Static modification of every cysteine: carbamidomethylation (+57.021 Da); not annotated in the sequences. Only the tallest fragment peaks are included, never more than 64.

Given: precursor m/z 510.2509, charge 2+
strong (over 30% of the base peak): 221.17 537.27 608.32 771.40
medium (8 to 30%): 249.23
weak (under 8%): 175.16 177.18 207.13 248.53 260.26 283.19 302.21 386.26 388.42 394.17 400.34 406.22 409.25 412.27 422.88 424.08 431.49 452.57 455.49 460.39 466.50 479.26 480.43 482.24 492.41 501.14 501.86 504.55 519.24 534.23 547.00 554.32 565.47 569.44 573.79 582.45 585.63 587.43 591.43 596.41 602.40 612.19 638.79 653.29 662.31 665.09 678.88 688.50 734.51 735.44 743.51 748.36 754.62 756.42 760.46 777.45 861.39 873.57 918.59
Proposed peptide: TFYAGAAYR (confidence 99%)
PTMs: none
Calculated mass: 1018.4872 Da
Backbone bonds with an ion: 7 of 8
Peak assignments:
m/z 771.40: y(7)
m/z 608.32: y(6)
m/z 537.27: y(5)
m/z 221.17: a(2)
m/z 249.23: b(2)
m/z 412.27: b(3)
m/z 480.43: y(4)
m/z 918.59: y(8)
m/z 175.16: y(1)
m/z 409.25: y(3)

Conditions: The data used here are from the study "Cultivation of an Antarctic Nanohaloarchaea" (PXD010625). Sample conditions: run type: fraction series; organism: Candidatus Nanohaloarchaeum antarcticus with Halorubrum lacusprofundi (enrichment co-culture); material: cells (whole cell protein extract); extract: SDS-PAGE gel slice, in-gel trypsin digest; fraction: gel slice 52-95 kDa. Digestion of the proteins employed trypsin. Spectrometer: Orbitrap Fusion Lumos. Low-resolution MS/MS; allow 0.5 m/z on fragment masses.